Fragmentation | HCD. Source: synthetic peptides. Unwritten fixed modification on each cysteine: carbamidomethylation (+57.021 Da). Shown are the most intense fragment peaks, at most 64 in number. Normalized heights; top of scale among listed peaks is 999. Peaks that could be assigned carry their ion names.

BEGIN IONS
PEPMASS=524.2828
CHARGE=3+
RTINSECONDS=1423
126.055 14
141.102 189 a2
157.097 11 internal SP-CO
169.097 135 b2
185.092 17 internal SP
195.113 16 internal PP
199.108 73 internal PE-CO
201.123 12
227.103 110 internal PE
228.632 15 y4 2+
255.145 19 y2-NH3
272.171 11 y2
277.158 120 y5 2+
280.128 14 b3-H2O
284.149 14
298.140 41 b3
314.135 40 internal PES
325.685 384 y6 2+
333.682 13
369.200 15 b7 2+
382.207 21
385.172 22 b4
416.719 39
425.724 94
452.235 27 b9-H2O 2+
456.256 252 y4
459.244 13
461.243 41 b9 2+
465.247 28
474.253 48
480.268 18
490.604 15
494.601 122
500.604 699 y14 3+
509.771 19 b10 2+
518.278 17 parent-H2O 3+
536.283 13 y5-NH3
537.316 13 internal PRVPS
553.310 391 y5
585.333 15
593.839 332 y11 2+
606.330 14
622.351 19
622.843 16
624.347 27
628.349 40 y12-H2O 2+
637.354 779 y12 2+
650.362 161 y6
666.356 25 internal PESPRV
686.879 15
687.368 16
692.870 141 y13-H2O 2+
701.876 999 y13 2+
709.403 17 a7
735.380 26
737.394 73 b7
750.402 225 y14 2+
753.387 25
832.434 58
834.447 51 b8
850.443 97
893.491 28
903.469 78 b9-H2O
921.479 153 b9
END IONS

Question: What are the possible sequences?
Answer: {"APESPRVPSPPPSPR": "99%"}